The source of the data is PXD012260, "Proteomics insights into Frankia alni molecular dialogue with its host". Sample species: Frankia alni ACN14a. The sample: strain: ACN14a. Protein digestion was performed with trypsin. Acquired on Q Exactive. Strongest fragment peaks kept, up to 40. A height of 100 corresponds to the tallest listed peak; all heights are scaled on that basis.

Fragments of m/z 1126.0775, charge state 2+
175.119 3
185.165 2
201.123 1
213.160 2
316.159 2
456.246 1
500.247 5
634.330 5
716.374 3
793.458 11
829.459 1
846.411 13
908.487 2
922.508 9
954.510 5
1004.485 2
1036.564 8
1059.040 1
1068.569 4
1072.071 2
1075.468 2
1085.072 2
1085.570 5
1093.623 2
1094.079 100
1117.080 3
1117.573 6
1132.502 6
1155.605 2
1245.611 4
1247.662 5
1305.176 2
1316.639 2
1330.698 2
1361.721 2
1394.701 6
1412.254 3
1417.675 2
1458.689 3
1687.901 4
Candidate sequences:
- DIDRPFLM(ox)PIEDVFTITGR [0.90]
Elemental formula: C101H159N25O31S
Theoretical neutral mass: 2250.1355 Da
Matched intensity: 74%
Bond coverage: 8 of 18
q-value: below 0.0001
Source protein: Elongation factor Tu (tuf, Q0RRS3)
Position in protein: 208-226
Taxon: Frankia alni
Matched peaks: 175.119 (y1); 201.123 (a2); 316.159 (y3-NH3); 500.247 (b4); 793.458 (y7); 908.487 (y8); 922.508 (y16-CH4SO^2); 954.510 (y16^2); 1004.485 (b8); 1036.564 (y18-CH4SO^2); 1068.569 (y18^2); 1094.079 (p-CH4SO^2); 1117.080 (p-H2O^2); 1117.573 (p-NH3^2); 1247.662 (y11); 1330.698 (y12-CH4SO); 1394.701 (y12); 1458.689 (b12); 1687.901 (y15-CH4SO)